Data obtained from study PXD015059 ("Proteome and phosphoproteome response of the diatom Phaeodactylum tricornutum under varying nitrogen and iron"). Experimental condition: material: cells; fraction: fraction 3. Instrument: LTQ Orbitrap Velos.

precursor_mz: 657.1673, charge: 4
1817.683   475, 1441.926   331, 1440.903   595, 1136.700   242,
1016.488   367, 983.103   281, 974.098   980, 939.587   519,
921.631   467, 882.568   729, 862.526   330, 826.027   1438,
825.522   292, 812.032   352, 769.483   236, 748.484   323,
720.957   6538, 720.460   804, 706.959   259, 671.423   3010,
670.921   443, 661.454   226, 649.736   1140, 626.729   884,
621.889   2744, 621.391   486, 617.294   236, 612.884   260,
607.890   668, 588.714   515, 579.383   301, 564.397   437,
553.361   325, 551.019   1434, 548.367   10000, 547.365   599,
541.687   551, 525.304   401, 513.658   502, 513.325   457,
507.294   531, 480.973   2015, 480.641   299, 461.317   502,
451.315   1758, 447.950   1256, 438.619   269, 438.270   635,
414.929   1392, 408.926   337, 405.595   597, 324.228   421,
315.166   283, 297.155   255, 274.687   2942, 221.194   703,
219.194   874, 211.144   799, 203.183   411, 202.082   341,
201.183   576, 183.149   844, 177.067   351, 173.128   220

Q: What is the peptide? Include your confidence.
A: [iTRAQ8plex]-AK[iTRAQ8plex]LPSHVVPLLNSLPK[iTRAQ8plex] (prob. 99%)

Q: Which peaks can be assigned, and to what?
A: {"y1": 451.315, "y2": 548.367, "y2²⁺": 274.687, "y3": 661.454, "y4": 748.484, "y5": 862.526, "b3": 921.631, "b3²⁺": 461.317, "b5²⁺": 553.361, "b6²⁺": 621.889, "b6³⁺": 414.929, "b7²⁺": 671.423, "b7³⁺": 447.950, "b8": 1440.903, "b8²⁺": 720.957, "b8³⁺": 480.973, "b9²⁺": 769.483, "b9³⁺": 513.325, "b10²⁺": 826.027, "b10³⁺": 551.019, "b11²⁺": 882.568, "b11³⁺": 588.714, "b12²⁺": 939.587, "b12³⁺": 626.729, "b13²⁺": 983.103, "b6-H2O²⁺": 612.884, "b13-H2O²⁺": 974.098, "int(LP-CO)": 183.149, "int(NS)": 202.082, "int(LP)": 211.144, "int(LNS-H2O)": 297.155, "int(LNS)": 315.166, "int(PLL)": 324.228, "int(PLLN)": 438.270, "int(PLLNS)": 525.304, "b9³⁺ 13C": 513.658, "b8 13C": 1441.926}

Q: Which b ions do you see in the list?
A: b3, b5, b6, b7, b8, b9, b10, b11, b12 and b13.

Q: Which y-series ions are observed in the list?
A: y1, y2, y3, y4 and y5.